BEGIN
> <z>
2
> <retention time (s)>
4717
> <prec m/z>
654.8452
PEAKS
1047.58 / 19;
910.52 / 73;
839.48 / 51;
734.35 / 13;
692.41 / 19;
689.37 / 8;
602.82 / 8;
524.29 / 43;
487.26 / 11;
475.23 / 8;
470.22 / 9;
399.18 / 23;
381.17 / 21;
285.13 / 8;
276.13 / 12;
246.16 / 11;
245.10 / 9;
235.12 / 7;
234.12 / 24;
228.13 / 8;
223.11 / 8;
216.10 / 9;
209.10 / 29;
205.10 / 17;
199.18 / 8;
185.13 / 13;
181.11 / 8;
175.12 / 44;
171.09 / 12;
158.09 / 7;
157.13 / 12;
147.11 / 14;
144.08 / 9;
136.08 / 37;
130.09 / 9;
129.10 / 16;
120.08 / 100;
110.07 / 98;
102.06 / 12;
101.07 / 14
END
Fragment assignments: 175.12 is y1+; 692.41 is y5+; 839.48 is y6+; 910.52 is y7+; 1047.58 is y8+; 524.29 is y8++; 399.18 is b3+; 470.22 is b4+; 158.09 is y1-NH3+; 245.10 is b2-NH3+; 381.17 is b3-H2O+; 234.12 is a2+; 209.10 is internal HA; 285.13 is internal FH; 101.07 is imm(Q); 110.07 is imm(H); 120.08 is imm(F); 136.08 is imm(Y)
Suggested sequence: NFHAFYQLLR
Confidence: confident
PTMs: none
Formula: C63H89N17O14
Calculated mass: 1307.6775 Da
Mass error: -1.3 ppm
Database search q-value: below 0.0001
Source protein: Unconventional myosin-Ig (MYO1G, B0I1T2)
Residues: 200-209
Taxon: Homo sapiens

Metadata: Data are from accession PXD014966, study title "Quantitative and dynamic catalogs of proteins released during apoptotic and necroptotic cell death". The sample originates from Homo sapiens. Recorded for this sample: time: 7 h; method: label-free. Proteins were cut into peptides with trypsin. For these spectra the fragmentation method was HCD.